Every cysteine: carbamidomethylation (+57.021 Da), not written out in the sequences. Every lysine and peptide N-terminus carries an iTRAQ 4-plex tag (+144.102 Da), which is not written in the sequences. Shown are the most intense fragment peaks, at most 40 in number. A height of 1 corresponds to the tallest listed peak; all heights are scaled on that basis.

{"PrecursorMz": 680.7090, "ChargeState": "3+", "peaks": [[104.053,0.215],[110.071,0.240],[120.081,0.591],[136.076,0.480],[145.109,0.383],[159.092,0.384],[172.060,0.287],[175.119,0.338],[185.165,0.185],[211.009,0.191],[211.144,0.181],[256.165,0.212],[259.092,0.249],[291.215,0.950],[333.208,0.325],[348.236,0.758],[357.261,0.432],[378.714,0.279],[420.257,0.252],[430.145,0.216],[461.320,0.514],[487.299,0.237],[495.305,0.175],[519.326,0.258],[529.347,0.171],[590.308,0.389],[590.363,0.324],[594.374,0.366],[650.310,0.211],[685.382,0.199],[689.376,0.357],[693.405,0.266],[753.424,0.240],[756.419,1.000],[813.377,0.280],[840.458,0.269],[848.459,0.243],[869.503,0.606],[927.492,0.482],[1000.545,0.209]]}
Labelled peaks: y(1) 291.215; y(2) 348.236; y(3) 461.320; y(4) 590.363; y(5) 753.424; y(6) 840.458; y(7) 927.492; b(2) 357.261; b(5) 685.382; b(6) 756.419; b(7) 869.503; b(8) 1000.545; M immonium 104.053; Y immonium 136.076; cleaved tag 145.109
Peptide candidates:
1. IVPACAIMISSYELGK, 99%
Mods: only the fixed ones | Molecular formula: C86[13C]6H154N20[15N]2O25S2 | Monoisotopic mass: 2039.1039 Da | Error: +0.6 ppm | Intensity explained: 51% | Measured neutral mass: 2039.105 Da

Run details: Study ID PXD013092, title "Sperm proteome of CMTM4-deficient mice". Sample origin: Mus musculus. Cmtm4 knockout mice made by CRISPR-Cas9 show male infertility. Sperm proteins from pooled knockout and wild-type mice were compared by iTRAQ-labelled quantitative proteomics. Digestion: trypsin. Instrument = Q Exactive.